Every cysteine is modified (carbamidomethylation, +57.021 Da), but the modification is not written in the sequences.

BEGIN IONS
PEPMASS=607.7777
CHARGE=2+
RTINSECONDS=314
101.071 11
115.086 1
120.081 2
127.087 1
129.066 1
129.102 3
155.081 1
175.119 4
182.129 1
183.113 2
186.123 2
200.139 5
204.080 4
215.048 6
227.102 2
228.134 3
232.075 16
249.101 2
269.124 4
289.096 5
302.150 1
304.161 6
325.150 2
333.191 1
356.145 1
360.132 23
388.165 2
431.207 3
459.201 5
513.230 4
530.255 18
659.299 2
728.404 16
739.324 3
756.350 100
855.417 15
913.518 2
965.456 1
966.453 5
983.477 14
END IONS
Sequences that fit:
  ACQVPEPEER [99%]
Modifications: only the fixed ones
Chemical formula: C49H79N15O19S
Error: +0.9 ppm
Bond coverage: 7 of 9
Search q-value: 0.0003
Observed mass: 1213.541 Da
Order taken from the database: A1-C2, P7-E8
Peak labels: {"y1": 175.119, "y2": 304.161, "y4": 530.255, "y5": 659.299, "y6": 756.350, "y7": 855.417, "y8": 983.477, "b2": 232.075, "b3": 360.132, "b4": 459.201, "y4-17": 513.230, "y6-17": 739.324, "y8-17": 966.453, "a2": 204.080, "a4": 431.207, "int. QV-28": 200.139, "int. PE": 227.102, "int. QV": 228.134, "int. CQ": 289.096, "int. EPE": 356.145, "int. CQV": 388.165, "Imm-Q": 101.071}

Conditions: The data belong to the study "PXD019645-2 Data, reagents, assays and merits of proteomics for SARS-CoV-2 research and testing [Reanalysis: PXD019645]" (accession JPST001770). Cleavage enzyme: trypsin. Mass spectrometer: Orbitrap Fusion Lumos.